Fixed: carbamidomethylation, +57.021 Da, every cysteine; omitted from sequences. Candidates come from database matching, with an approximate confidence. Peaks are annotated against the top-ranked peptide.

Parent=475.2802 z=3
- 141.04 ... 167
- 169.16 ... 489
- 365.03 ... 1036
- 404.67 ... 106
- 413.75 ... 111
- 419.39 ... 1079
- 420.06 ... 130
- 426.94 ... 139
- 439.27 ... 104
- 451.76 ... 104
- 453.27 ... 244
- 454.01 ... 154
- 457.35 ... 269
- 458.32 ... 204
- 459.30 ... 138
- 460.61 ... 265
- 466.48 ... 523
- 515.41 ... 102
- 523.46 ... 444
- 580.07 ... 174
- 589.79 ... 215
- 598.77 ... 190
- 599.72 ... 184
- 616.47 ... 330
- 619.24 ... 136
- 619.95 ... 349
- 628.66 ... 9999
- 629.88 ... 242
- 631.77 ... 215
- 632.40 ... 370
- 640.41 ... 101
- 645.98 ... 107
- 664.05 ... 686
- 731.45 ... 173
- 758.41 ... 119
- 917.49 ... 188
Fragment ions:
y5 616.47
y6 731.45
y8++ 523.46
y10++ 628.66
y10+++ 419.39
y11++ 664.05
b2 169.16
Top candidate: PAPIKWDTNLIR
Estimated confidence: 0.99
Formula: C66H106N18O17
Calculated monoisotopic mass: 1422.7983 Da
Share of listed intensity explained: 67%

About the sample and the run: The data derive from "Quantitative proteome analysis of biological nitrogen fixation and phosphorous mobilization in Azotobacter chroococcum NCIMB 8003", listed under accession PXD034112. Experimental condition: organism: Azotobacter chroococcum; strain: NCIMB 8003; material: cells. Digested with trypsin. The fragmentation method was CID, and the measurements were made on Orbitrap Fusion. Fragment tolerance: 0.5 m/z.